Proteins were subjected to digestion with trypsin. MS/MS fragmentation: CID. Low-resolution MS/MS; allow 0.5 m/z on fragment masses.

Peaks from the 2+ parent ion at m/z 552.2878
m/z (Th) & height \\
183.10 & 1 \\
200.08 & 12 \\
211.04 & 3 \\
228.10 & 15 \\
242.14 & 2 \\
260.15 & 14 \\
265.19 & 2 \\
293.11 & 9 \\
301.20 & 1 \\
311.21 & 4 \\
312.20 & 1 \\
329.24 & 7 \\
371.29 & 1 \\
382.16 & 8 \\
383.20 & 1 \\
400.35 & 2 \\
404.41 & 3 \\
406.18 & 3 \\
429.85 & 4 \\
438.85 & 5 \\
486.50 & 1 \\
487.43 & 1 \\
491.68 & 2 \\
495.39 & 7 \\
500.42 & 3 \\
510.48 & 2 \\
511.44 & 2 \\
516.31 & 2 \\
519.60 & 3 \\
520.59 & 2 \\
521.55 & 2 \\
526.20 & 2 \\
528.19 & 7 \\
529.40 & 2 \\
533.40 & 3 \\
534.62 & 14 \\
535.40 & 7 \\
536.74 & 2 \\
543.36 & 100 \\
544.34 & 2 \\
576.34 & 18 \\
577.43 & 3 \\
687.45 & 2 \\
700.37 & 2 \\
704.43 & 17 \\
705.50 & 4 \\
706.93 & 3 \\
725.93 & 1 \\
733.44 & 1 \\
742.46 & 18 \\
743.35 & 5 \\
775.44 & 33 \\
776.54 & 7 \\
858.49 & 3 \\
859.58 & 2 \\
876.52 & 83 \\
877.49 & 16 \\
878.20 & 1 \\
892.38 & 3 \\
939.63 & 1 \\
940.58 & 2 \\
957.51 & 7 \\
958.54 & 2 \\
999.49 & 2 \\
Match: NLTAQGDSAVK
Est. probability: 0.99
PTMs: none
Chemical formula: C45H78N14O18
Precursor error: -0.7 ppm
Intensity explained: 76%
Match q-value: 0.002
From protein: Arabinogalactan oligomer / maltooligosaccharide transport system substrate-binding protein (SAMN02745229_03142, A0A1M6BE07)
Location: 376-386
Organism: Butyrivibrio fibrisolvens
Neutral mass: 1102.561 Da
Annotated peaks: 543.36 p-H2O++, 876.52 y(9), 775.44 y(8), 576.34 y(6), 704.43 y(7), 877.49 y(9) M+1, 228.10 b(2), 260.15 y(5)++, 200.08 a(2), 382.16 b(4)-H2O, 329.24 b(3), 776.54 y(8) M+1, 495.39 y(10)++, 528.19 b(5), 957.51 b(10), 438.85 y(9)++, 705.50 y(7) M+1, 311.21 b(3)-H2O, 577.43 y(6) M+1, 500.42 a(5), 404.41 y(4), 400.35 b(4), 687.45 y(7)-NH3, 700.37 b(7), 511.44 b(5)-NH3, 958.54 b(10) M+1